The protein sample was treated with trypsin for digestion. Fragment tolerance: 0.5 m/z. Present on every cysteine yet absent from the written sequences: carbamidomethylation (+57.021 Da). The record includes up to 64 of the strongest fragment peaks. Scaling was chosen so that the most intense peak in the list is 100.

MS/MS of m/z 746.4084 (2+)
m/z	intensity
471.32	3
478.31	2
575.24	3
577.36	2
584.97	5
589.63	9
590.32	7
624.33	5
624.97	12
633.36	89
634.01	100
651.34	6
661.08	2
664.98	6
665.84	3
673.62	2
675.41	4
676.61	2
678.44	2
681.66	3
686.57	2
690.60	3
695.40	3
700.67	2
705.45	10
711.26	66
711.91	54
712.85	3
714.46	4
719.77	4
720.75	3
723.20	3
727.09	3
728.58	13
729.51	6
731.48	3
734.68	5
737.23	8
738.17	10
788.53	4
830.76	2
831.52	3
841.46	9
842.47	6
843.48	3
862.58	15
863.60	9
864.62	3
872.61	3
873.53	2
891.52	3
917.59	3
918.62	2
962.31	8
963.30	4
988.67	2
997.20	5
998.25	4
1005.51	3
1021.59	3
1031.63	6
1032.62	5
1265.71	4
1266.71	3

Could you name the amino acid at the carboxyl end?
Arginine (R).

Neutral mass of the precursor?
That works out to 1490.802 Da: (m/z − 1.00728) × 2.

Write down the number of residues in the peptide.
Its length is 13 residues.

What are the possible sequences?
1) LLPHNELLQMAGR: confident, 99%

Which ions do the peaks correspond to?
{"575.24": "b5", "633.36": "y11^2", "675.41": "y6", "676.61": "y6 iso1", "737.23": "p-18^2", "788.53": "y7", "917.59": "y8", "1031.63": "y9", "1032.62": "y9 iso1", "1265.71": "y11", "1266.71": "y11 iso1"}